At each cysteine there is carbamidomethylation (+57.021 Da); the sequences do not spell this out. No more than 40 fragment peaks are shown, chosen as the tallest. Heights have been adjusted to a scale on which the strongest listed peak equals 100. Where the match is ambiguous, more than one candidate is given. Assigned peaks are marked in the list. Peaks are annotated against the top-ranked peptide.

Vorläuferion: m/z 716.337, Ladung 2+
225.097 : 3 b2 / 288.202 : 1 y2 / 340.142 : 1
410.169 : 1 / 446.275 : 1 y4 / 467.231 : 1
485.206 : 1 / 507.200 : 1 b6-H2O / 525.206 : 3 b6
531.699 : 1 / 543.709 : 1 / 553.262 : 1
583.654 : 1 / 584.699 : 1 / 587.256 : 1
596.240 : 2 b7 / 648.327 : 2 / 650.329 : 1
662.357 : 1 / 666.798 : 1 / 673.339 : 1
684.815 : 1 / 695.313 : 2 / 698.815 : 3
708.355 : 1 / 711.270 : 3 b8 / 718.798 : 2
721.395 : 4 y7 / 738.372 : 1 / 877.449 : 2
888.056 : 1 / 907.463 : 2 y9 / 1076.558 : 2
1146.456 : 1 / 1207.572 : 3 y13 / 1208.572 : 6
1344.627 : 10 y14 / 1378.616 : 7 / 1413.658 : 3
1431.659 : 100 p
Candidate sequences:
1) SHGGADAN(deam)GFASAIR | 0.99
PTMs: deamidation on N8 | Molecular formula: C59H90N20O22 | Matched intensity: 72% | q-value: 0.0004 | Protein's organism: Caulobacter vibrioides | Observed mass: 1430.659 Da | Order taken from the database: G3-D6, G9-A11, S12-A13, I14-R15

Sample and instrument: The sample material stems from Caulobacter vibrioides NA1000. Digested with trypsin. Measured on timsTOF Pro.